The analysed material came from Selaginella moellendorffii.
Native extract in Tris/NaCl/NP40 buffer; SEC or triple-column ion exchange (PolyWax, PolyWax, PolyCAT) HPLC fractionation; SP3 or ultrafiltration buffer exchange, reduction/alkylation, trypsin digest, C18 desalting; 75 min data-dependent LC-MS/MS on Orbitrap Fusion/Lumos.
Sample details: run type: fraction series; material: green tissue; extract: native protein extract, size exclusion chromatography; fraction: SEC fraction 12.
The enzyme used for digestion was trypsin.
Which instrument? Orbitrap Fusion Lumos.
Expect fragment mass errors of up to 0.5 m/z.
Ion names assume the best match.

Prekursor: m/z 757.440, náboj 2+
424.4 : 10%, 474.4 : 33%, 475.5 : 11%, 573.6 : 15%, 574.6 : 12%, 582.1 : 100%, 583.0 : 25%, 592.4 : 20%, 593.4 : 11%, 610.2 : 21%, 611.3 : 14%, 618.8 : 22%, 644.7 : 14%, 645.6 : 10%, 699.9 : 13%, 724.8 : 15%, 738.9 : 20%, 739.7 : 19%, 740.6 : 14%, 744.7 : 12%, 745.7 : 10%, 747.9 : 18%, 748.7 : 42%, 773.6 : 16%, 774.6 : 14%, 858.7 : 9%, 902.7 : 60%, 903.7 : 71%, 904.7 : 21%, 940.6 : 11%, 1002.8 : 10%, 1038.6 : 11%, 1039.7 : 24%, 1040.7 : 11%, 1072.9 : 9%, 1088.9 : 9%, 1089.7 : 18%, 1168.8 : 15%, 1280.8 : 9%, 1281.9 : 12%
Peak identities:
424.4  b4-H2O+
744.7  y7+
748.7  precursor-H2O++
858.7  y8+
940.6  b9+
Shortlist: {"LQTVTLNGIQVATR": "probable, 90%"}
Calculated monoisotopic mass: 1512.8624 Da | Matched intensity: 10% | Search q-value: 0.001 | Precursor neutral mass: 1512.865 Da